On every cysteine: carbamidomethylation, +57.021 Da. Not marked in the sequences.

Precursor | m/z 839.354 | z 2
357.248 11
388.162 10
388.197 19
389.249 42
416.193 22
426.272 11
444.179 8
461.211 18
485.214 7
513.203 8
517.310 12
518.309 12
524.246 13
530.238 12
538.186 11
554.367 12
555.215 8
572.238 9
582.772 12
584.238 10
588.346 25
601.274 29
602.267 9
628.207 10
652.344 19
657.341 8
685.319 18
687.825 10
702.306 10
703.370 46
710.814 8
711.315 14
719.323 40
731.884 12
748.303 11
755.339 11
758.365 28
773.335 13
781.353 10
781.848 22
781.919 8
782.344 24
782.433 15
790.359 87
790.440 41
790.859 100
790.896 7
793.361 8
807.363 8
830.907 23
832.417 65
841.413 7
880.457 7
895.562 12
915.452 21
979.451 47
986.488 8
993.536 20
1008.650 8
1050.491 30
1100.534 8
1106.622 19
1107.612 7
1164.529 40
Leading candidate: AAS[+79.9663]GFNAM[+15.9949]EDAQTLR
Estimated confidence: 99%
Chemical formula: C65H105N20O28PS
Explained intensity: 54%
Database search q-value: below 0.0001
Organism: Homo sapiens
Order taken from the database: A1-F5, T13-R15
Explained peaks: 389.249: y3 | 416.193: b5-H3PO4 | 517.310: y4 | 530.238: b6-H3PO4 | 582.772: y10²⁺ | 588.346: y5 | 601.274: b7-H3PO4 | 628.207: b6 | 703.370: y6 | 719.323: y13-H3PO4²⁺ | 748.303: b8-H3PO4 | 790.359: p-H3PO4²⁺ | 790.859: p-H3PO4²⁺+i | 832.417: y7 | 915.452: y8-CH4SO | 979.451: y8 | 986.488: y9-CH4SO | 1050.491: y9 | 1100.534: y10-CH4SO | 1164.529: y10

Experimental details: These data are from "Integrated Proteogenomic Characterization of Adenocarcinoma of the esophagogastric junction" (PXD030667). In terms of species, the sample is from Homo sapiens. The peptides come from proteins digested with trypsin. Instrument = autoflex.